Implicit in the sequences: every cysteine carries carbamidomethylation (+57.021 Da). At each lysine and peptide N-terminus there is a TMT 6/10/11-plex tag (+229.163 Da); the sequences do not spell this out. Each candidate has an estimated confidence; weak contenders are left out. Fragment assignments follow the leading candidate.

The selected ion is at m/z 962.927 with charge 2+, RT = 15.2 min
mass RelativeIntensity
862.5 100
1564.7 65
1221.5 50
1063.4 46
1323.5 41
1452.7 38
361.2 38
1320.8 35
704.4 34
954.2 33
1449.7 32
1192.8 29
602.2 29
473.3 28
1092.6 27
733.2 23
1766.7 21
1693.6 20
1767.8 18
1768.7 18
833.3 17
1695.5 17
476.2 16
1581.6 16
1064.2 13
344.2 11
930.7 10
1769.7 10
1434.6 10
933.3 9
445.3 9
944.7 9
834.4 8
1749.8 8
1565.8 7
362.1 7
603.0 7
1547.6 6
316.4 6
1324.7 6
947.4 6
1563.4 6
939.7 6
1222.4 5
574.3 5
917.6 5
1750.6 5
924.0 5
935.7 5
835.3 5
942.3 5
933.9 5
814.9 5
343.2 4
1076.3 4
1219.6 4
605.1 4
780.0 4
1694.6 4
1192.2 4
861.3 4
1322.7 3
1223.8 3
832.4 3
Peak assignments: [(361.2, "y3 +EGR"), (476.2, "y4 +D"), (704.4, "y6 +VE"), (833.3, "y7 +E"), (1063.4, "y9 +VM"), (1323.5, "y11 +ME"), (1452.7, "y12 +E"), (1581.6, "y13 +E"), (344.2, "b1 +N"), (473.3, "b2 +E"), (602.2, "b3 +E"), (733.2, "b4 +M"), (862.5, "b5 +E"), (1092.6, "b7 +VM"), (1221.5, "b8 +E"), (1320.8, "b9 +V"), (1449.7, "b10 +E"), (1564.7, "b11 +D"), (1693.6, "b12 +E"), (343.2, "y3-H2O"), (947.4, "y8-NH3"), (1434.6, "y12-H2O"), (1547.6, "b11-NH3"), (445.3, "a2"), (574.3, "a3"), (954.2, "precursor-H2O 2+"), (362.1, "y3 M+1"), (1222.4, "b8 M+1"), (1324.7, "y11 M+1"), (1565.8, "b11 M+1"), (1694.6, "b12 M+1")]
Possible sequences:
1. NEEMEVMEVEDEGR (confident, 99%)
Molecular formula: C74[13C]4H126N19[15N]O32S2 | Share of listed intensity explained: 74% | Bonds covered: 11 of 13 | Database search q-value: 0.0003 | From protein: Microfibrillar-associated protein 1 (MFAP1, P55081) | Species: Homo sapiens | Neutral mass: 1923.839 Da | Residues whose order the peaks leave open: V6-M7, G13-R14

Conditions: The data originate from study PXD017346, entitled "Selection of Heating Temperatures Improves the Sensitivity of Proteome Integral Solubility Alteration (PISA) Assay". The sample derives from Homo sapiens. Enzyme: trypsin. Precursors were fragmented using CID; instrument: Orbitrap Fusion. Fragment masses are of low resolution, good to about 0.5 m/z.